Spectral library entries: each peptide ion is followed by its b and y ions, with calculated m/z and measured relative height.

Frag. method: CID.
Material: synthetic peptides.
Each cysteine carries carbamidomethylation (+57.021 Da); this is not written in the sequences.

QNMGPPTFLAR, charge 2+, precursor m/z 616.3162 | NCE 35
175.1190[2] [y1]
243.1088[6] [b2]
246.1561[9] [y2]
359.2401[7] [y3]
374.1493[6] [b3]
401.2345[23] [y7^2]
429.7452[3] [y8^2]
431.1707[4] [b4]
495.2655[13] [y9^2]
506.3085[7] [y4]
528.2235[2] [b5]
552.2869[2] [y10^2]
607.3562[100] [y5]
704.4090[7] [y6]
726.3239[2] [b7]
801.4617[34] [y7]
858.4832[26] [y8]
873.3923[1] [b8]
986.4764[1] [b9]
989.5237[8] [y9]
1057.5135[2] [b10]
1103.5667[1] [y10]

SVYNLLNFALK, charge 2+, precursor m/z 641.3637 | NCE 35
187.1077[4] [b2]
260.1969[11] [y2]
331.2340[19] [y3]
350.1711[4] [b3]
353.2183[1] [y6^2]
464.2140[3] [b4]
478.3024[42] [y4]
548.3135[100] [y9^2]
577.2980[22] [b5]
592.3453[45] [y5]
597.8477[4] [y10^2]
690.3821[15] [b6]
705.4294[57] [y6]
804.4250[17] [b7]
818.5134[11] [y7]
932.5564[21] [y8]
951.4935[15] [b8]
1022.5306[20] [b9]
1095.6198[39] [y9]
1135.6146[17] [b10]

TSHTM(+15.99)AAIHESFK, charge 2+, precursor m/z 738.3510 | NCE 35
294.1812[3] [y2]
326.1459[6] [b3]
381.2133[13] [y3]
415.1973[1] [b8^2]
427.1936[7] [b4]
483.7267[2] [b9^2]
510.2558[16] [y4]
525.2579[1] [y9^2]
548.2480[6] [b10^2]
574.2290[6] [b5]
575.7817[6] [y10^2]
591.7640[8] [b11^2]
644.3112[100] [y11^2]
645.2661[10] [b6]
647.3148[38] [y5]
665.2982[11] [b12^2]
687.8271[15] [y12^2]
716.3032[19] [b7]
760.3988[13] [y6]
829.3873[19] [b8]
831.4359[21] [y7]
902.4730[27] [y8]
966.4462[14] [b9]
1049.5084[23] [y9]
1095.4888[15] [b10]
1150.5562[30] [y10]
1182.5208[6] [b11]
1329.5892[4] [b12]
1374.6471[1] [y12]

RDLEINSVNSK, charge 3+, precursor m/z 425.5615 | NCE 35
147.1128[2] [y1]
174.5975[1] [y3^2]
193.1133[1] [b3^2]
224.1317[1] [y4^2]
234.1448[2] [y2]
257.6346[7] [b4^2]
267.6477[6] [y5^2]
272.1353[1] [b2]
314.1767[32] [b5^2]
324.6692[33] [y6^2]
348.1878[18] [y3]
371.1981[18] [b6^2]
381.2112[16] [y7^2]
385.2194[8] [b3]
414.7141[37] [b7^2]
445.7325[1] [y8^2]
447.2562[24] [y4]
464.2484[4] [b8^2]
502.2746[1] [y9^2]
514.2620[100] [b4]
521.2698[3] [b9^2]
534.2882[37] [y5]
559.7880[2] [y10^2]
564.7858[2] [b10^2]
627.3461[32] [b5]
648.3311[36] [y6]
741.3890[7] [b6]
761.4152[1] [y7]
828.4210[1] [b7]

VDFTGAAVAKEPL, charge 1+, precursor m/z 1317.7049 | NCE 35
463.2187[1] [b4]
486.2922[1] [y4]
520.2402[1] [b5]
557.3293[3] [y5]
591.2773[1] [b6]
656.3978[1] [y6]
662.3144[6] [b7]
727.4349[1] [y7]
761.3828[8] [b8]
798.4720[1] [y8]
832.4199[9] [b9]
855.4935[1] [y9]
956.5411[1] [y10]
960.5149[5] [b10]
1089.5575[100] [b11]
1103.6095[8] [y11]
1186.6102[3] [b12]
1218.6365[1] [y12]

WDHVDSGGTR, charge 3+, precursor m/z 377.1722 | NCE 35
138.5870[1] [y2^2]
167.0977[2] [y3^2]
175.1190[9] [y1]
195.6084[8] [y4^2]
220.0899[1] [b3^2]
239.1244[9] [y5^2]
269.6241[2] [b4^2]
276.1666[5] [y2]
296.6379[2] [y6^2]
302.1135[3] [b2]
327.1375[14] [b5^2]
333.1881[17] [y3]
346.1721[7] [y7^2]
370.6536[100] [b6^2]
390.2096[34] [y4]
399.1643[3] [b7^2]
414.7016[5] [y8^2]
427.6750[2] [b8^2]
439.1725[11] [b3]
472.2150[50] [y9^2]
477.2416[28] [y5]
538.2408[2] [b4]
592.2686[7] [y6]
653.2678[3] [b5]
691.3369[2] [y7]
740.2998[2] [b6]
797.3213[1] [b7]
854.3428[1] [b8]

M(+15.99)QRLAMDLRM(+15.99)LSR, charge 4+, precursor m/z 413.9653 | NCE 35
131.5791[1] [y2^2]
175.1190[3] [y1]
216.6048[3] [b3^2]
261.6389[1] [y4^2]
262.1510[3] [y2]
264.4901[1] [y6^3]
273.1469[5] [b4^2]
276.1013[4] [b2]
302.8324[2] [y7^3]
308.6654[7] [b5^2]
339.6894[5] [y5^2]
346.5125[11] [y8^3]
370.1916[7] [y9^3]
374.1856[4] [b6^2]
375.2350[3] [y3]
396.2314[100] [y6^2]
407.8863[34] [y10^3]
431.6991[34] [b7^2]
432.2024[34] [b3]
453.7449[37] [y7^2]
459.9200[14] [y11^3]
488.2411[2] [b8^2]
502.6062[11] [y12^3]
519.2651[57] [y8^2]
522.2704[3] [y4]
545.2864[3] [b4]
554.7837[19] [y9^2]
566.2917[1] [b9^2]
611.3257[2] [y10^2]
616.3235[5] [b5]
639.8094[1] [b10^2]
678.3716[1] [y5]
689.3763[1] [y11^2]
696.3514[1] [b11^2]
747.3640[1] [b6]
753.4056[1] [y12^2]
791.4556[1] [y6]
862.3910[1] [b7]
975.4750[1] [b8]

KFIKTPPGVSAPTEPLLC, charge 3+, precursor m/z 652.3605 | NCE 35
259.1785[1] [b4^2]
276.1707[1] [b2]
292.1326[5] [y2]
358.2287[1] [b6^2]
389.2547[1] [b3]
405.2166[1] [y3]
435.2658[1] [b8^2]
484.8000[1] [b9^2]
502.2694[8] [y4]
528.3160[1] [b10^2]
563.8346[2] [b11^2]
612.3610[1] [b12^2]
618.3973[1] [b5]
662.8848[1] [b13^2]
715.4501[1] [b6]
727.4061[23] [b14^2]
732.3597[1] [y6]
775.9325[1] [b15^2]
783.9135[1] [y15^2]
812.5029[1] [b7]
829.4124[1] [y7]
832.4745[41] [b16^2]
840.4554[1] [y16^2]
869.5244[1] [b8]
889.0165[100] [b17^2]
900.4495[1] [y8]
913.9897[1] [y17^2]
968.5928[1] [b9]
987.4816[1] [y9]
1126.6619[1] [b11]